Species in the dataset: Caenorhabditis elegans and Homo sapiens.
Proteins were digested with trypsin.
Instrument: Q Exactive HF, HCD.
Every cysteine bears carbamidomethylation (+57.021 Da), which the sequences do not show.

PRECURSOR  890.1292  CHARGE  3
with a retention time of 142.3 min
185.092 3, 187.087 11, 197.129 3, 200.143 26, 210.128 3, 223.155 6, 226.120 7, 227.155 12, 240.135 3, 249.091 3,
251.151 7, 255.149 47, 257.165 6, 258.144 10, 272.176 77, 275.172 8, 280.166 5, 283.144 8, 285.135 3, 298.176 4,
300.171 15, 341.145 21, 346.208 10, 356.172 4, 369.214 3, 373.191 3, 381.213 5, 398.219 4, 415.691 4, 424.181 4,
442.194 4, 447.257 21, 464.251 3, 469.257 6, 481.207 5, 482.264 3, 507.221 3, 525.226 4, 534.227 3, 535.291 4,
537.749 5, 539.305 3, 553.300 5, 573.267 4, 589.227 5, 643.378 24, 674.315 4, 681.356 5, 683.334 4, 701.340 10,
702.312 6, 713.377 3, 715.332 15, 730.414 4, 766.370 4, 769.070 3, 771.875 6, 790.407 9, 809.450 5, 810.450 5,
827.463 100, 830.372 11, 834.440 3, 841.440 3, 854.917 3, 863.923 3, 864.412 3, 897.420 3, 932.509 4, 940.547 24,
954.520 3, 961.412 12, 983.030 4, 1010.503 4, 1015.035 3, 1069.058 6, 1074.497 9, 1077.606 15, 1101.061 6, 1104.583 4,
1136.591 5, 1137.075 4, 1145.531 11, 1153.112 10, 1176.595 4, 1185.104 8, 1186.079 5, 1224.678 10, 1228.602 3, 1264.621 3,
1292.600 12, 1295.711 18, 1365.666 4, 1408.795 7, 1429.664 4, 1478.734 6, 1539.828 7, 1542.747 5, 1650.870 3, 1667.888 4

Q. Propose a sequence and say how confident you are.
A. WLPAGDTM[+15.9949]LQMIAFHLPSPVTAQK
Match confidence: 0.99
Also possible: nothing close

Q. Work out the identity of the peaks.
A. 185.092 -> internal PS, 197.129 -> internal PV, 223.155 -> internal HL-CO, 226.120 -> internal PAG, 249.091 -> internal TM[+15.9949], 251.151 -> internal HL, 258.144 -> y2-NH3, 272.176 -> a2, 275.172 -> y2, 280.166 -> internal LPS-H2O, 285.135 -> internal FH, 298.176 -> internal LPS, 300.171 -> b2, 341.145 -> internal PAGD, 346.208 -> y3, 356.172 -> internal AFH, 369.214 -> internal PVTA, 373.191 -> internal LQM, 381.213 -> internal PSPV, 398.219 -> internal FHL, 442.194 -> internal PAGDT, 447.257 -> y4, 469.257 -> internal IAFH, 482.264 -> internal PSPVT, 539.305 -> y10++, 553.300 -> internal PSPVTA, 589.227 -> internal PAGDTM[+15.9949], 643.378 -> y6, 713.377 -> y7-NH3, 730.414 -> y7, 790.407 -> y22+++, 809.450 -> y8-H2O, 827.463 -> y8, 940.547 -> y9, 983.030 -> y18-CH4SO++, 1015.035 -> y18++, 1069.058 -> y20-CH4SO++, 1077.606 -> y10, 1101.061 -> y20++, 1153.112 -> y22-CH4SO++, 1176.595 -> y22-NH3++, 1185.104 -> y22++, 1224.678 -> y11, 1295.711 -> y12, 1408.795 -> y13, 1539.828 -> y14, 1650.870 -> y15-NH3, 1667.888 -> y15